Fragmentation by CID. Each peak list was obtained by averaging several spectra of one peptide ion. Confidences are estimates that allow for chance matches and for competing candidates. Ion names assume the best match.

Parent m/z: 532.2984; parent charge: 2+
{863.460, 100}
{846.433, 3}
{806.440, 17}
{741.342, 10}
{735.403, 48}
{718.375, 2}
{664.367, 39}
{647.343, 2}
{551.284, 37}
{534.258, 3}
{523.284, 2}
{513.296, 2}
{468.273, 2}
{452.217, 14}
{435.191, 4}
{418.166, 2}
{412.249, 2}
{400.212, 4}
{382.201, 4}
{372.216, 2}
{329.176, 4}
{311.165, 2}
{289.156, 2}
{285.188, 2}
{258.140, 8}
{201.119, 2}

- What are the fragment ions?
  201.119 (b_2), 258.140 (b_3), 289.156 (y_2), 311.165 (b_4-18), 329.176 (b_4), 372.216 (a_5), 382.201 (b_5-18), 400.212 (b_5), 435.191 (y_3-17), 452.217 (y_3), 513.296 (b_6), 523.284 (prec-18^2), 534.258 (y_4-17), 551.284 (y_4), 647.343 (y_5-17), 664.367 (y_5), 718.375 (y_6-17), 735.403 (y_6), 806.440 (y_7), 846.433 (y_8-17), 863.460 (y_8)

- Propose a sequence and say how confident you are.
  1) SLGAAIVYNR (prob. 99%)